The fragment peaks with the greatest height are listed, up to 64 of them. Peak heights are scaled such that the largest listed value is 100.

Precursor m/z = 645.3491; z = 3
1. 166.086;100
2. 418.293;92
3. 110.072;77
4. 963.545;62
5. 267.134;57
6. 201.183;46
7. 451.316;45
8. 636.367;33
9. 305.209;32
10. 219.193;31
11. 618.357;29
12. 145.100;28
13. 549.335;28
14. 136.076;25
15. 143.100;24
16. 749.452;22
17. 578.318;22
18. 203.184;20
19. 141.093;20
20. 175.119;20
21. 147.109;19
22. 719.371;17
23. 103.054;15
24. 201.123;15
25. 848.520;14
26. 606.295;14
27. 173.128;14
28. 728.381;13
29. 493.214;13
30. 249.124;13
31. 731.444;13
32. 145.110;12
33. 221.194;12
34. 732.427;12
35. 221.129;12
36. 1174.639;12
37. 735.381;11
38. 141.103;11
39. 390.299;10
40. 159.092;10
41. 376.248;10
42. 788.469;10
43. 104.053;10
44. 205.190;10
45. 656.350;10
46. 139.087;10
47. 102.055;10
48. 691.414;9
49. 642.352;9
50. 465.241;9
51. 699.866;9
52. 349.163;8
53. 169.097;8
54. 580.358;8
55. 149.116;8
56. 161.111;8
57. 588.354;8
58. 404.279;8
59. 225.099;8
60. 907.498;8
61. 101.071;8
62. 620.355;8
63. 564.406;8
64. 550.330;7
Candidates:
- (itraq8)-IMSLVDPNHSGLVTF, probability 0.99
Modifications: an iTRAQ 8-plex tag on the N-terminus
Molecular formula: C80[13C]7H140N21[15N]O25S
Monoisotopic mass: 1933.0286 Da
Mass error: -1.6 ppm
Intensity explained: 57%
Backbone bonds with an ion: 12 of 14
Protein's organism: Homo sapiens
Fragment annotation:
1. 166.086;100 <y1>
2. 418.293;92 <b1>
3. 110.072;77 <Imm-H>
4. 963.545;62 <b6>
5. 267.134;57 <y2>
6. 201.183;46 <n/a>
7. 451.316;45 <n/a>
8. 636.367;33 <b3>
9. 305.209;32 <whole tag>
10. 219.193;31 <n/a>
11. 618.357;29 <b3-18>
12. 145.100;28 <n/a>
13. 549.335;28 <b2>
14. 136.076;25 <n/a>
15. 143.100;24 <n/a>
16. 749.452;22 <b4>
17. 578.318;22 <n/a>
18. 203.184;20 <n/a>
19. 141.093;20 <n/a>
20. 175.119;20 <n/a>
21. 147.109;19 <n/a>
22. 719.371;17 <b11-18^2>
23. 103.054;15 <n/a>
24. 201.123;15 <int SL>
25. 848.520;14 <b5>
26. 606.295;14 <int PNHSGL>
27. 173.128;14 <int SL-28>
28. 728.381;13 <b11^2>
29. 493.214;13 <int PNHSG>
30. 249.124;13 <y2-18>
31. 731.444;13 <b4-18>
32. 145.110;12 <n/a>
33. 221.194;12 <n/a>
34. 732.427;12 <n/a>
35. 221.129;12 <n/a>
36. 1174.639;12 <b8>
37. 735.381;11 <n/a>
38. 141.103;11 <n/a>
39. 390.299;10 <a1>
40. 159.092;10 <n/a>
41. 376.248;10 <n/a>
42. 788.469;10 <n/a>
43. 104.053;10 <Imm-M>
44. 205.190;10 <n/a>
45. 656.350;10 <b9^2>
46. 139.087;10 <n/a>
47. 102.055;10 <n/a>
48. 691.414;9 <n/a>
49. 642.352;9 <n/a>
50. 465.241;9 <n/a>
51. 699.866;9 <b10^2>
52. 349.163;8 <int PNH>
53. 169.097;8 <n/a>
54. 580.358;8 <n/a>
55. 149.116;8 <n/a>
56. 161.111;8 <n/a>
57. 588.354;8 <n/a>
58. 404.279;8 <n/a>
59. 225.099;8 <int HS>
60. 907.498;8 <n/a>
61. 101.071;8 <n/a>
62. 620.355;8 <n/a>
63. 564.406;8 <n/a>
64. 550.330;7 <n/a>

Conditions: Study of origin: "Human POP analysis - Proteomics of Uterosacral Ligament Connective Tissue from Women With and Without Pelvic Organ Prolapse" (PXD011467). Taxonomy: Homo sapiens. Sample conditions: material: uterosacral ligament connective tissue. Enzyme used for proteolysis: trypsin. Acquisition instrument: Q Exactive.